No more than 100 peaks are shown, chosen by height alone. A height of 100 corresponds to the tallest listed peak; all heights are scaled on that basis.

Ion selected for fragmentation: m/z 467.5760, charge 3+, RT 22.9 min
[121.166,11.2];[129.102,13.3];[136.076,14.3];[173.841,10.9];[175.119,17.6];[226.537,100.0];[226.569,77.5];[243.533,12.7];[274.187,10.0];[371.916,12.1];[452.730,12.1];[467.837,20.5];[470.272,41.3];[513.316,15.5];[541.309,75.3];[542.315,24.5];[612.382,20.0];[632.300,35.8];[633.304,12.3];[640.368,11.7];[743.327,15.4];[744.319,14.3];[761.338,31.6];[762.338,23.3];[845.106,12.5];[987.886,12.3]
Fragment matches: y1 +R at 175.119 | y2 +V at 274.187 | y5 +NDE at 632.300 | y6 +E at 761.338 | b4 at 470.272 | b5 +A at 541.309 | y6-H2O at 743.327 | y6-NH3 at 744.319 | a5 at 513.316 | b5 isotope at 542.315 | y5 isotope at 633.304 | y6 isotope at 762.338
Putative IDs:
1) RAIEAVENDEVR [99%]
Monoisotopic mass: 1399.7056 Da
Error: +0.4 ppm
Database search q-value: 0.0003
Source protein: Valine--tRNA ligase (valS, A0A172T2A4)
Position in protein: 367-378
Precursor neutral mass: 1399.706 Da
Residues whose order the peaks leave open: R1-E4, N8-E10

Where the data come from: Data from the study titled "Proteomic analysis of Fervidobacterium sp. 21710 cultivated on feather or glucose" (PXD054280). Experimental condition: organism: Fervidobacterium sp; strain: DSM 21710; genome: CP126500. Cleavage enzyme: trypsin. Tandem mass spectra were obtained on Orbitrap Exploris 480.